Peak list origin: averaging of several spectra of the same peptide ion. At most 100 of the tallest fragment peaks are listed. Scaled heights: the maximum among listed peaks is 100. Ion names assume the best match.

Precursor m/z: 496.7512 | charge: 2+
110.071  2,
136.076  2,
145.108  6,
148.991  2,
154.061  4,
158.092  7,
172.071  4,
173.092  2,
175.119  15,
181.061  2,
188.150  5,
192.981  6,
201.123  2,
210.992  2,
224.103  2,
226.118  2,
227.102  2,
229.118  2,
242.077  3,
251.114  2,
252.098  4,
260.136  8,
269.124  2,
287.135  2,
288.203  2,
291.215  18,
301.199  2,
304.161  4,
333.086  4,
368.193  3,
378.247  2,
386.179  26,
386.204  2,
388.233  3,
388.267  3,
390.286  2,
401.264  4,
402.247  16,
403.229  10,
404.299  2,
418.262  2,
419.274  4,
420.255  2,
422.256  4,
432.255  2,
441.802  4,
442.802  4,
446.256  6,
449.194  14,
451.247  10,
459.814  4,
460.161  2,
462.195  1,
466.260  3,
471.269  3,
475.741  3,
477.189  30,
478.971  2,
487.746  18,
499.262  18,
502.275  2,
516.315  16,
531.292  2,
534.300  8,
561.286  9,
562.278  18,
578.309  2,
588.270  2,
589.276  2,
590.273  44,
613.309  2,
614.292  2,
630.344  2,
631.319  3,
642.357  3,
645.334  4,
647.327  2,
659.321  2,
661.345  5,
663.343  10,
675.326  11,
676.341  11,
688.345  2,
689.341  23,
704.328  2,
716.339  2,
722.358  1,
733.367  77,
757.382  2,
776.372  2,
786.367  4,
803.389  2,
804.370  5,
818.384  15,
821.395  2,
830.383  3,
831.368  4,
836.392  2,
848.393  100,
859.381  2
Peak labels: {"175.12": "y1 +R", "304.16": "y2 +E", "403.23": "y3 +V", "516.32": "y4 +I", "676.34": "y5 +C[+57.0215]", "733.37": "y6 +G", "260.14": "b1 +[+144.1021]-D", "477.19": "b3 +GC[+57.0215]", "590.27": "b4 +I", "689.34": "b5 +V", "818.38": "b6 +E", "158.09": "y1-NH3", "287.14": "y2-NH3", "386.20": "y3-NH3", "659.32": "y5-NH3", "716.34": "y6-NH3", "449.19": "a3", "562.28": "a4", "661.35": "a5", "487.75": "prec-H2O++", "201.12": "internal VE-CO", "229.12": "internal VE", "145.11": "cleaved tag"}
Candidate: [+144.1021]-DGC[+57.0215]IVER
Est. probability: 0.99
Modified residues: an iTRAQ 4-plex tag on the N-terminus and carbamidomethylation on C3
Elemental formula: C37[13C]3H69N12[15N]O14S
Bonds covered: 6 of 6

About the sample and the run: The sample was prepared from Plasmodium falciparum. Fragmentation by HCD.